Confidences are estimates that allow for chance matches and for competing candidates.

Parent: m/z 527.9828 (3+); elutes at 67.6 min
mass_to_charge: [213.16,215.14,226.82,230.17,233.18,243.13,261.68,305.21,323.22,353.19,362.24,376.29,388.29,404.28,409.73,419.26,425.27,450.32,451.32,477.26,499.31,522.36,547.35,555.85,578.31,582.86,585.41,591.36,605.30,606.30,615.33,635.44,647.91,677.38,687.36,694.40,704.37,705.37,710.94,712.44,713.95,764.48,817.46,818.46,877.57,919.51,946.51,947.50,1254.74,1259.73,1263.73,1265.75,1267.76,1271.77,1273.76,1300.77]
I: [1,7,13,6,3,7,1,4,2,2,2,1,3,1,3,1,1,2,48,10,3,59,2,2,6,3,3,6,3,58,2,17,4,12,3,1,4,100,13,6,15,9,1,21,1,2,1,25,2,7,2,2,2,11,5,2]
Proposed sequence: [TMTpro]-GDEVIELAK[TMTpro] (0.99)
Modified residues: a TMTpro tag on the N-terminus and a TMTpro tag on K9 | Formula: C58[13C]14H122N12[15N]4O22 | Theoretical neutral mass: 1580.9271 Da | Error: -0.3 ppm | Bond coverage: 8 of 8
What each peak is:
y1 451.32
y2 522.36
y2(2+) 261.68
y3 635.44
y4 764.48
y5 877.57
b1 362.24
b2 477.26
b3 606.30
b4 705.37
b5 818.46
b6 947.50
b4-H2O 687.36
a3 578.31
a4 677.38
a6 919.51
VI internal 213.16
IE-CO internal 215.14
IE internal 243.13
whole tag 305.21

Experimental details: Digestion was done with trypsin. Acquired on Orbitrap Fusion Lumos.